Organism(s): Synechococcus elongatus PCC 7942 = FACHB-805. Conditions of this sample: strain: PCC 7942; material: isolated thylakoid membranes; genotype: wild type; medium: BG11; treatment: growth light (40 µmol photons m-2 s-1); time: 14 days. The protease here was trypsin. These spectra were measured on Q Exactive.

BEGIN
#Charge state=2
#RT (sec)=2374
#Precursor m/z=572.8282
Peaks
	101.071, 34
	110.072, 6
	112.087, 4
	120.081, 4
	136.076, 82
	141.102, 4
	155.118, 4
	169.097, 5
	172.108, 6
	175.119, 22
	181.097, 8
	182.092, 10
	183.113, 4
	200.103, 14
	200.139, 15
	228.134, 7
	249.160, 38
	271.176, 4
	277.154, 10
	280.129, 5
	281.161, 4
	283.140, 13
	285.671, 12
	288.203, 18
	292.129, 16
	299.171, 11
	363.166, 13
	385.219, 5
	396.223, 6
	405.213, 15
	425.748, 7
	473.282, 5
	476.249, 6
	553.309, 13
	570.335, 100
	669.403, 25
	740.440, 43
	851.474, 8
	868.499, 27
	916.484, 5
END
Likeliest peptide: LYQAVPANLR - 0.99
Calculated monoisotopic mass: 1143.6400 Da
Share of listed intensity explained: 91%
Taxon: Synechococcus elongatus
Neutral mass: 1143.642 Da
Residues the ladder does not order: L1-Y2, A7-N8
Assigned peaks:
101.071	Q immonium
112.087	R-NH3 immonium
136.076	Y immonium
141.102	internal PA-CO
169.097	internal PA
172.108	internal QA-CO
175.119	y1
200.103	internal QA
200.139	internal NL-CO
228.134	internal NL
249.160	a2
271.176	y2-NH3
277.154	b2
283.140	internal PAN
285.671	y5²⁺
288.203	y2
292.129	internal YQ
299.171	internal QAV
363.166	internal YQA
385.219	y3-NH3
396.223	internal QAVP
405.213	b3
473.282	y4
476.249	b4
553.309	y5-NH3
570.335	y5
669.403	y6
740.440	y7
851.474	y8-NH3
868.499	y8